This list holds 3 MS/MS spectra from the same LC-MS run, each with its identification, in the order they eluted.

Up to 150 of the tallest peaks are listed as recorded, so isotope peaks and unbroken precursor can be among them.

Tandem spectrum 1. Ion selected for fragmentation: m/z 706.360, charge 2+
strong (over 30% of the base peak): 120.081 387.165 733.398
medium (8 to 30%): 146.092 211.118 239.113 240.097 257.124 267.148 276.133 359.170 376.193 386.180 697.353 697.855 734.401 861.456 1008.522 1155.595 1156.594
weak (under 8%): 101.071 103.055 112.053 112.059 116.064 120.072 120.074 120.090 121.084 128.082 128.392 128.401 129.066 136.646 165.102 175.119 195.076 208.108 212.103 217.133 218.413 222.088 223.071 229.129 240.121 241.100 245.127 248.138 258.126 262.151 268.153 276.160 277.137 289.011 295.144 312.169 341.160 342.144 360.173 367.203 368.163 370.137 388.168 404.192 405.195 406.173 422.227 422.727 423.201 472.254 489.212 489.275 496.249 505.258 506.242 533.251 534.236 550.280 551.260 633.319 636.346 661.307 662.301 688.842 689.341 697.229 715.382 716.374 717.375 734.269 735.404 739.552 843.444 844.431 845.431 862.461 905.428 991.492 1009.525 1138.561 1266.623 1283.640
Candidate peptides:
* QQFFQPFINSR	99%
Formula: C66H94N18O17; Theoretical neutral mass: 1410.7044 Da; Share of listed intensity explained: 88%; Stretches of unproven order: none
Peak assignments: 175.119 y1 +R, 262.151 y2 +S, 376.193 y3 +N, 489.275 y4 +I, 636.346 y5 +F, 733.398 y6 +P, 367.203 y6++, 861.456 y7 +Q, 1008.522 y8 +F, 1155.595 y9 +F, 1283.640 y10 +Q, 257.124 b2 +QQ, 404.192 b3 +F, 551.260 b4 +F, 245.127 y2-NH3, 359.170 y3-NH3, 472.254 y4-NH3, 715.382 y6-H2O, 716.374 y6-NH3, 843.444 y7-H2O, 844.431 y7-NH3, 422.227 y7-H2O++, 991.492 y8-NH3, 496.249 y8-NH3++, 1138.561 y9-NH3, 1266.623 y10-NH3, 633.319 y10-H2O++, 239.113 b2-H2O, 240.097 b2-NH3, 386.180 b3-H2O, 387.165 b3-NH3, 533.251 b4-H2O, 534.236 b4-NH3, 661.307 b5-H2O, 905.428 b7-H2O, 101.071 a1, 229.129 a2, 697.353 precursor-H2O++, 248.138 int. QF-CO, 267.148 int. FF-CO, 276.133 int. QF, 295.144 int. FF, 423.201 int. QFF, 120.081 immonium F, 121.084 immonium F isotope, 241.100 b2-NH3 isotope, 258.126 b2 isotope, 268.153 int. FF-CO isotope, 277.137 int. QF isotope, 360.173 y3-NH3 isotope, 388.168 b3-NH3 isotope, 405.195 b3 isotope, 422.727 y7-H2O++ isotope, 697.855 precursor-H2O++ isotope, 717.375 y6-NH3 isotope, 734.401 y6 isotope, 735.404 y6 2nd isotope, 845.431 y7-NH3 isotope, 862.461 y7 isotope, 1009.525 y8 isotope, 1156.594 y9 isotope

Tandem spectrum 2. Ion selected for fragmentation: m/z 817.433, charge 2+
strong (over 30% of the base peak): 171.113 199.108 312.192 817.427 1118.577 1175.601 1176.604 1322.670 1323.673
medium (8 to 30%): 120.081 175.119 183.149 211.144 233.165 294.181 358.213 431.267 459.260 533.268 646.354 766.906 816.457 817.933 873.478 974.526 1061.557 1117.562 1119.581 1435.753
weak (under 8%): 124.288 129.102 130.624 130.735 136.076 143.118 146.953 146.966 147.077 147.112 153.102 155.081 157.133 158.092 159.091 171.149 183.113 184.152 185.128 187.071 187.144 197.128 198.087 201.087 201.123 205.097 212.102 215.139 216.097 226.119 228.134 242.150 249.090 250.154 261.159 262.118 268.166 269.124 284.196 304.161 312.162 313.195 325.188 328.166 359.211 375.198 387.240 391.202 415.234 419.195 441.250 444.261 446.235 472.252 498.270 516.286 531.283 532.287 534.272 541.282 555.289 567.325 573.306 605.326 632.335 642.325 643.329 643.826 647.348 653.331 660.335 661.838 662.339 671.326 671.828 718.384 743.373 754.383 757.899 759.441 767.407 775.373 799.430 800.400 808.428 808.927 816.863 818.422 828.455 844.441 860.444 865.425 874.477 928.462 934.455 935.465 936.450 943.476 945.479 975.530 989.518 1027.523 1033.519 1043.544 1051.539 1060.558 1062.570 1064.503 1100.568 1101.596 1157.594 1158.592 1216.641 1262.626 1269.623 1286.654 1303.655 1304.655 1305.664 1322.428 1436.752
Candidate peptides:
* TPIFGGSTGGLLSAAER	99%
Formula: C71H116N20O24; Theoretical neutral mass: 1632.8471 Da; Share of listed intensity explained: 84%; Stretches of unproven order: none
Peak assignments: 175.119 y1 +R, 304.161 y2 +E, 375.198 y3 +A, 446.235 y4 +A, 533.268 y5 +S, 646.354 y6 +L, 759.441 y7 +L, 873.478 y9 +GG, 974.526 y10 +T, 1061.557 y11 +S, 531.283 y11++, 1118.577 y12 +G, 1175.601 y13 +G, 1322.670 y14 +F, 661.838 y14++, 1435.753 y15 +I, 718.384 y15++, 766.906 y16++ +P, 199.108 b2 +TP, 312.192 b3 +I, 459.260 b4 +F, 516.286 b5 +G, 573.306 b6 +G, 660.335 b7 +S, 1101.596 b12, 158.092 y1-NH3, 799.430 y8-NH3, 1043.544 y11-H2O, 1100.568 y12-H2O, 1157.594 y13-H2O, 1304.655 y14-H2O, 653.331 y14-NH3++, 757.899 y16-H2O++, 294.181 b3-H2O, 441.250 b4-H2O, 498.270 b5-H2O, 555.289 b6-H2O, 642.325 b7-H2O, 743.373 b8-H2O, 800.400 b9-H2O, 171.113 a2, 284.196 a3, 431.267 a4, 808.428 precursor-H2O++, 817.427 precursor++, 183.113 int. LS-H2O, 183.149 int. PI-CO, 198.087 int. TGG-H2O, 201.087 int. AE, 201.123 int. LS, 205.097 int. FG, 211.144 int. PI, 216.097 int. TGG, 228.134 int. GGL, 233.165 int. IF-CO, 261.159 int. IF, 262.118 int. FGG, 358.213 int. PIF, 415.234 int. PIFG, 472.252 int. PIFGG, 120.081 immonium F, 184.152 int. PI-CO isotope, 313.195 b3 isotope, 534.272 y5 isotope, 643.329 b7-H2O isotope, 662.339 y14++ isotope, 767.407 y16++ isotope, 808.927 precursor-H2O++ isotope, 817.933 precursor++ isotope, 874.477 y9 isotope, 975.530 y10 isotope, 1062.570 y11 isotope, 1119.581 y12 isotope, 1158.592 y13-H2O isotope, 1176.604 y13 isotope, 1305.664 y14-H2O isotope, 1323.673 y14 isotope, 1436.752 y15 isotope

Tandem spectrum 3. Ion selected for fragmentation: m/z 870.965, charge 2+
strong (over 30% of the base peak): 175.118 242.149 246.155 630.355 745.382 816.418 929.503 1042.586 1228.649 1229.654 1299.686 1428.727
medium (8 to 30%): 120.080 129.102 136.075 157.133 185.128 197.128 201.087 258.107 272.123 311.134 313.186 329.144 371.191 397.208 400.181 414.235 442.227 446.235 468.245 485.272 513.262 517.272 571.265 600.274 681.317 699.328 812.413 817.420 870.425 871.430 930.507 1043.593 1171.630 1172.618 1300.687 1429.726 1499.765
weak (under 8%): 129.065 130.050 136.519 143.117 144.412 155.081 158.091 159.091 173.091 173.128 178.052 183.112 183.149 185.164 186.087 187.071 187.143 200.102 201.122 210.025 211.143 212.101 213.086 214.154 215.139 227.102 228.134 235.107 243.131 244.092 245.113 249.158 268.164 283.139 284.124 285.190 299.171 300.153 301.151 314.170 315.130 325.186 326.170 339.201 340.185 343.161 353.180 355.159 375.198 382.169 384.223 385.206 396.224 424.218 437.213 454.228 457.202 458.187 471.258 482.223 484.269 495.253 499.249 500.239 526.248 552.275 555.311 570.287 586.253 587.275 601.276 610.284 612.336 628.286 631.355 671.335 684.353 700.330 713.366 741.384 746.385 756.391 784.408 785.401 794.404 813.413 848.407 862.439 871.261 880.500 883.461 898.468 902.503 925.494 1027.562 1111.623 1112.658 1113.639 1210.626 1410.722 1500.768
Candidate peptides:
* GAIAEAGELLADIAAEAR	90%
Formula: C74H125N21O27; Theoretical neutral mass: 1739.9054 Da; Share of listed intensity explained: 71%; Stretches of unproven order: G1-A2
Peak assignments: 175.118 y1 +R, 246.155 y2 +A, 375.198 y3 +E, 446.235 y4 +A, 517.272 y5 +A, 630.355 y6 +I, 745.382 y7 +D, 816.418 y8 +A, 929.503 y9 +L, 1042.586 y10 +L, 1171.630 y11 +E, 1228.649 y12 +G, 1299.686 y13 +A, 1428.727 y14 +E, 1499.765 y15 +A, 129.065 b2 +GA, 242.149 b3 +I, 313.186 b4 +A, 442.227 b5 +E, 513.262 b6 +A, 570.287 b7 +G, 699.328 b8 +E, 812.413 b9 +L, 925.494 b10 +L, 158.091 y1-NH3, 1410.722 y14-H2O, 741.384 y15-H2O++, 424.218 b5-H2O, 495.253 b6-H2O, 552.275 b7-H2O, 681.317 b8-H2O, 794.404 b9-H2O, 214.154 a3, 285.190 a4, 414.235 a5, 485.272 a6, 671.335 a8, 862.439 precursor-NH3++, 157.133 int. AI-CO, 173.091 int. AE-CO, 185.128 int. AI, 187.071 int. GE, 201.087 int. AE, 215.139 int. EL-CO, 243.131 int. EL, 258.107 int. EAG, 272.123 int. AEA, 300.153 int. GEL, 314.170 int. IAE, 329.144 int. AEAG, 343.161 int. AAEA, 371.191 int. AGEL, 385.206 int. AIAE, 631.355 y6 isotope, 700.330 b8 isotope, 746.385 y7 isotope, 813.413 b9 isotope, 817.420 y8 isotope, 930.507 y9 isotope, 1043.593 y10 isotope, 1229.654 y12 isotope, 1300.687 y13 isotope, 1429.726 y14 isotope, 1500.768 y15 isotope

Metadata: Sample origin: Phormidium sp. OSCR. The sample: material: cell pellet; treatment: 13C-bicarbonate (2% 13C); setting: stirred photobioreactor, 16:8 h light:dark. Cleaved with trypsin. MS/MS on Q Exactive, fragmentation by HCD.